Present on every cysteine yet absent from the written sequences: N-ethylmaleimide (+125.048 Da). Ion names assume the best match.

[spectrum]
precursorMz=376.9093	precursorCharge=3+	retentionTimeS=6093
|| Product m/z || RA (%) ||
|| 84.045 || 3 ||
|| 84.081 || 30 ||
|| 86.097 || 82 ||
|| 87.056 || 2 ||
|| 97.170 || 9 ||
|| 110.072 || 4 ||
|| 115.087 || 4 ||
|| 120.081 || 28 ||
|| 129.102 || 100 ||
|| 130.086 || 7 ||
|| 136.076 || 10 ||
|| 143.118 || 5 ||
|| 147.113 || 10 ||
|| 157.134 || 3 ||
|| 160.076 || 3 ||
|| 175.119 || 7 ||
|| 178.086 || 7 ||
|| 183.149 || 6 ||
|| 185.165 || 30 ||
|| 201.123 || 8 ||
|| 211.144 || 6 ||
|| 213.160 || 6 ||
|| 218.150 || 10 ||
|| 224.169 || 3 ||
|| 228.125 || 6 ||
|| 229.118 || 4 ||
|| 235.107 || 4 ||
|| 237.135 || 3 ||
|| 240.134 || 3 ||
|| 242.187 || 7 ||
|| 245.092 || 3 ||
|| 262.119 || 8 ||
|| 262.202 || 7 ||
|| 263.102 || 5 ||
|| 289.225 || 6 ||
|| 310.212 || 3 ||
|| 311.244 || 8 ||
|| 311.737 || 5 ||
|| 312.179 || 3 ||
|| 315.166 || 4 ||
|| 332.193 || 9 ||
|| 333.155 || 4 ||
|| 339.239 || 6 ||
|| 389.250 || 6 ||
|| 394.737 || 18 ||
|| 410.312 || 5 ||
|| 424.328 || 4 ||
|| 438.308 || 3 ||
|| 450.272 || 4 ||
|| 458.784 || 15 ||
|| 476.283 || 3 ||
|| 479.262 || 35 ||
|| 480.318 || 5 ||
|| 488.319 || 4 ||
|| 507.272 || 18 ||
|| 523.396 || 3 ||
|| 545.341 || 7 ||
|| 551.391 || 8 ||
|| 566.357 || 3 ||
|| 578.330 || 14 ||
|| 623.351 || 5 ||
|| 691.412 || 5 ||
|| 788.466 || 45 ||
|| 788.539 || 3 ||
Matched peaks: 147.11 (y1), 218.15 (y2), 332.19 (y3), 479.26 (y4), 240.13 (y4²⁺), 578.33 (y5), 691.41 (y6), 788.47 (y7), 394.74 (y7²⁺), 458.78 (y8²⁺), 213.16 (b2), 438.31 (b4), 551.39 (b5), 129.10 (y1-H2O), 130.09 (y1-NH3), 201.12 (y2-NH3), 315.17 (y3-NH3), 450.27 (y8-NH3²⁺), 211.14 (b4-NH3²⁺), 185.17 (a2), 410.31 (a4), 523.40 (a5), 242.19 (internal IK), 262.12 (internal FN), 310.21 (internal PLV), 333.16 (internal FNA), 339.24 (internal IKP), 84.08 (imm. K-NH3), 86.10 (imm. L/I), 87.06 (imm. N), 120.08 (imm. F)
Shortlist:
#1 VIKPLVFNAK, probability 99%
PTMs: none
Molecular formula: C55H93N13O12
Monoisotopic mass: 1127.7067 Da
Error: -0.5 ppm
Protein: Protein purity of essence (poe, Q9VLT5)
Position in protein: 4244-4253
Organism: Drosophila melanogaster
Residues whose order the peaks leave open: V1-I2

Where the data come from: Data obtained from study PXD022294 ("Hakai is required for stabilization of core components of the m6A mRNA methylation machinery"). Sample from Drosophila melanogaster. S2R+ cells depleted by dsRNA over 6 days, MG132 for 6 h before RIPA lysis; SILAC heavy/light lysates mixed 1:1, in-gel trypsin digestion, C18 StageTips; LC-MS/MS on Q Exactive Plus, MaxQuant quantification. Experimental condition: strain: S2R+; material: cells; genotype: control knockdown (lacZ dsRNA). Enzyme used for proteolysis: trypsin. For these measurements the instrument was Q Exactive Plus and fragmentation was done by HCD.